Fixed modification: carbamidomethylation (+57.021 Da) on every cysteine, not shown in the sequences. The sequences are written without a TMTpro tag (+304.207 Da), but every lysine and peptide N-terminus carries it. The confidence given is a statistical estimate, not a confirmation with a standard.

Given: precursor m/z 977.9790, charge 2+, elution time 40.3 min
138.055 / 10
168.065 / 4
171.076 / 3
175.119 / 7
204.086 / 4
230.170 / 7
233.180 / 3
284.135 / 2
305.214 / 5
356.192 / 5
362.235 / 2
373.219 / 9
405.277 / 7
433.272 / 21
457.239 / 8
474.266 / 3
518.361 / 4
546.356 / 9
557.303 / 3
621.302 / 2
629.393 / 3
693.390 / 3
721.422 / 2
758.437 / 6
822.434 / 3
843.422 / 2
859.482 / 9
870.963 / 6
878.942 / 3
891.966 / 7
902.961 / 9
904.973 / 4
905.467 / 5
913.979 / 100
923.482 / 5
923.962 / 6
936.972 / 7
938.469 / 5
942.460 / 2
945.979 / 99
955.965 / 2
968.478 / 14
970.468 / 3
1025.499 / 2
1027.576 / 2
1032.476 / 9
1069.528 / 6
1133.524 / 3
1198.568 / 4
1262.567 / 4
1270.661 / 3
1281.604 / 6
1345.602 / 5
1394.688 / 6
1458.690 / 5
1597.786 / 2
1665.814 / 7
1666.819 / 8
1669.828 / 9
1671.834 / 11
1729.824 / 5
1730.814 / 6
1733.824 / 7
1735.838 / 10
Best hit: QLM[+15.9949]ETPANEM[+15.9949]TPTR
Est. probability: 99%
Theoretical neutral mass: 1953.9461 Da; Precursor mass error: -1.3 ppm; Bond coverage: 9 of 13; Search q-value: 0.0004; Protein match: Cytosol aminopeptidase (LAP3, P28838); Measured neutral mass: 1953.943 Da
Ions assigned: 175.12 y1, 305.21 cleaved tag, 356.19 y3-NH3, 373.22 y3, 405.28 a1, 433.27 b1, 457.24 y4-NH3, 474.27 y4, 518.36 a2, 546.36 b2, 557.30 y5-CH4SO, 621.30 y5, 629.39 b3-CH4SO, 693.39 b3, 758.44 b4-CH4SO, 822.43 b4, 859.48 b5-CH4SO, 905.47 b5-H2O, 923.48 b5, 945.98 precursor-CH4SO++, 968.48 y9-CH4SO, 1027.58 b7-CH4SO, 1032.48 y9, 1069.53 y10-CH4SO, 1133.52 y10, 1198.57 y11-CH4SO, 1262.57 y11, 1270.66 b9-CH4SO, 1345.60 y12-CH4SO, 1458.69 y13-CH4SO

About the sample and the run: Sampled organism(s): Homo sapiens. The protease here was trypsin. Fragmentation was carried out by HCD, with Orbitrap Exploris 480 as the instrument.